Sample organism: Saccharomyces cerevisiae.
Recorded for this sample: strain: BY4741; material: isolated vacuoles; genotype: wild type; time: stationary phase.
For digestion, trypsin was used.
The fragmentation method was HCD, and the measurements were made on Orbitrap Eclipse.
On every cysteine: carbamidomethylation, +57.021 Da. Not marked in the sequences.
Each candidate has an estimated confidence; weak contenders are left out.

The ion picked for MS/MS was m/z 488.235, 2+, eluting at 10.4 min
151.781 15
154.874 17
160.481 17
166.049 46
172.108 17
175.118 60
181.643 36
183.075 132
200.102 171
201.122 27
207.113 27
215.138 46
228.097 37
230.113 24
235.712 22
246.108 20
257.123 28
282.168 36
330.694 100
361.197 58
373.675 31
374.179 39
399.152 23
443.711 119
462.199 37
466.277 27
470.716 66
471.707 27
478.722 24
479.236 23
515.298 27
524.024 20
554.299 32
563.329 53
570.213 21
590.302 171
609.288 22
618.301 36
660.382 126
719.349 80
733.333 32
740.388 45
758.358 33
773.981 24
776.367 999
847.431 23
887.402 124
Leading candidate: AQGETQWR
ID confidence: firm, 99%
Molecular formula: C41H62N14O14
Calculated mass: 974.4570 Da
Backbone bonds with an ion: 5 of 7
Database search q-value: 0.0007
Source protein: 2-isopropylmalate synthase (LEU4, P06208)
Residues: 385-392
Observed mass: 974.455 Da
Annotated peaks: {"172.108": "a2", "175.118": "y1", "183.075": "b2-NH3", "200.102": "b2", "230.113": "internal-TQ", "257.123": "b3", "361.197": "y2", "443.711": "y7-H2O²⁺", "590.302": "y4", "719.349": "y5", "758.358": "y6-H2O", "776.367": "y6", "887.402": "y7-NH3"}